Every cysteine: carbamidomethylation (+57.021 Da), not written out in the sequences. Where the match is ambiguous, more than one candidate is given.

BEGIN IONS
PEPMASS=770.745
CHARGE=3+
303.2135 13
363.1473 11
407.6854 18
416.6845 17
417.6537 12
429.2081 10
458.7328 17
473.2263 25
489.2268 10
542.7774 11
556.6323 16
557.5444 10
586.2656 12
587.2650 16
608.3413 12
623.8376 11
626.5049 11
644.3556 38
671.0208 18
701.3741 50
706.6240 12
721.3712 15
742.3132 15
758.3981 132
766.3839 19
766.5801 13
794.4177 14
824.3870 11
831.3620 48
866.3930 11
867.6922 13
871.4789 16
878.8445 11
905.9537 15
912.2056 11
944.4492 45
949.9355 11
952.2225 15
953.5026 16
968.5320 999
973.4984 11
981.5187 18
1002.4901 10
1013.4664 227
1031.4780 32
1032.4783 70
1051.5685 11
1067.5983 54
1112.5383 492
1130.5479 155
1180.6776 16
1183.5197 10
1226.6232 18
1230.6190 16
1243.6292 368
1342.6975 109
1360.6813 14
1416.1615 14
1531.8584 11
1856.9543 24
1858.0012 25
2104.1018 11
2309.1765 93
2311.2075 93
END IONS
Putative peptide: HGYDLSSAISVLVPLGGPVLCR
Conf.: very strong, 99%
Other possibilities: nothing close
Mods: only the fixed ones; Chemical formula: C103H168N28O30S; Monoisotopic mass: 2309.2202 Da; Intensity explained: 76%; Source protein: Metastasis-associated protein MTA3 (Mta3, Q924K8); Protein positions: 243-264; Stretches of unproven order: H1-L5, S6-A8, P18-R22
Annotated peaks: [(968.5320, "y9"), (1112.5383, "b11-H2O"), (1243.6292, "b12"), (1013.4664, "b10-H2O"), (1130.5479, "b11"), (758.3981, "y7"), (1342.6975, "b13"), (1067.5983, "y10"), (701.3741, "y6"), (831.3620, "b8"), (944.4492, "b9"), (644.3556, "y5"), (1031.4780, "b10"), (871.4789, "y8"), (1180.6776, "y11"), (742.3132, "b7-H2O"), (586.2656, "b5")]

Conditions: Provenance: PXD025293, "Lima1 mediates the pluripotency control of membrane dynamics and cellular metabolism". Taxon: Mus musculus. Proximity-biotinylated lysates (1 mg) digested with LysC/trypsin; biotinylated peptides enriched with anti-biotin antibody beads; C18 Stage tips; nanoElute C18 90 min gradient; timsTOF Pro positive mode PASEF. The sample: treatment: proximity-dependent biotinylation of Lima1 interactors; extract: anti-biotin antibody enrichment of biotinylated peptides. Protein cleavage by trypsin. What were the spectra measured on? timsTOF Pro. Fragment peaks have been charge-reduced to 1+ wherever their charge could be determined.